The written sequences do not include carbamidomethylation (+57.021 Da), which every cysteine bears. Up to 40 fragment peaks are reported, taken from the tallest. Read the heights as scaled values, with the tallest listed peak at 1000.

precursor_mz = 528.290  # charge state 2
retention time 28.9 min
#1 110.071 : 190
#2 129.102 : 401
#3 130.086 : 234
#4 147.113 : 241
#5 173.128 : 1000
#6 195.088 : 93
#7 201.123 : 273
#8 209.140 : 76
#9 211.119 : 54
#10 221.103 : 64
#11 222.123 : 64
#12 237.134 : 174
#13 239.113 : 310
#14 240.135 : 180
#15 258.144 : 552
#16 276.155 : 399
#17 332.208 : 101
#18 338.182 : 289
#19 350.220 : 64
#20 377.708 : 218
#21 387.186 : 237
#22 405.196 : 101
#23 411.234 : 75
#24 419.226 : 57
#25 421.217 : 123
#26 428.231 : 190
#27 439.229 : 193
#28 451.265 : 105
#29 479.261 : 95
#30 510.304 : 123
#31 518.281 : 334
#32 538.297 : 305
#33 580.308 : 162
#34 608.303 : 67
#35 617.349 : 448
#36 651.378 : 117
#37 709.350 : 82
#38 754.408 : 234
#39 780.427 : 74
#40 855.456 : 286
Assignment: SLTHVIEEK
Est. probability: 99%
Next best: none close
Modifications: none; Chemical formula: C46H78N12O16; Matched intensity: 91%; Taxon: Homo sapiens; Residues the ladder does not order: S1-L2
Fragment annotation: immonium H = 110.07 | y1-H2O = 129.10 | y1-NH3 = 130.09 | y1 = 147.11 | a2 = 173.13 | b2 = 201.12 | int(HV-CO) = 209.14 | int(TH-CO) = 211.12 | int(TH-H2O) = 221.10 | int(HV) = 237.13 | int(TH) = 239.11 | y2-H2O = 258.14 | y2 = 276.16 | int(THV) = 338.18 | int(HVI) = 350.22 | y6++ = 377.71 | y3-H2O = 387.19 | y3 = 405.20 | a4 = 411.23 | y7-H2O++ = 419.23 | b4-H2O = 421.22 | y7++ = 428.23 | b4 = 439.23 | int(LTHV) = 451.27 | int(HVIE) = 479.26 | a5 = 510.30 | y4 = 518.28 | b5 = 538.30 | y5 = 617.35 | b6 = 651.38 | y6 = 754.41 | b7 = 780.43 | y7 = 855.46

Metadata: The origin of the sample is Homo sapiens. Which fragmentation method? HCD.